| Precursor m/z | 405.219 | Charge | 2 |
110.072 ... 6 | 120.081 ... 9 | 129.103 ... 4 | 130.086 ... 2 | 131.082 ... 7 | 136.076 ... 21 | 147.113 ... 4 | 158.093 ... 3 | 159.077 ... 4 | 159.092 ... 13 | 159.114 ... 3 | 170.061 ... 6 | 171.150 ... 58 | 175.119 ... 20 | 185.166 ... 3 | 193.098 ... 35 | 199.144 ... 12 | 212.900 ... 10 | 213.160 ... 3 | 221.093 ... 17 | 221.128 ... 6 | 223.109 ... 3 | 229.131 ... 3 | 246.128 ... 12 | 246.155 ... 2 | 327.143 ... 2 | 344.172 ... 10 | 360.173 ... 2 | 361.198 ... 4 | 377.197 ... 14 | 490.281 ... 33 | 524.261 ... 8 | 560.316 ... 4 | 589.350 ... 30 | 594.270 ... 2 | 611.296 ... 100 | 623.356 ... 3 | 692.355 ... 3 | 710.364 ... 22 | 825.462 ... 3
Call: GYVLMAR - 99%
Molecular formula: C36H60N10O9S
Theoretical neutral mass: 808.4265 Da
Bonds covered: 5 of 6
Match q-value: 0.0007
Taxon: Danio rerio
Precursor neutral mass: 808.423 Da
Stretches of unproven order: G1-Y2
Fragment ions: immonium Y (136.076), y1-NH3 (158.093), y1 (175.119), a2 (193.098), b2 (221.093), y2-NH3 (229.131), y2 (246.155), y3-NH3 (360.173), y3 (377.197), y4 (490.281), y5 (589.350)

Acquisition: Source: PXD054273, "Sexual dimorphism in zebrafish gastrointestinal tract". Sample: Danio rerio. Sample details: material: gastrointestinal tract. Cleavage enzyme: trypsin. The instrument was Q Exactive HF, and the fragmentation method was HCD.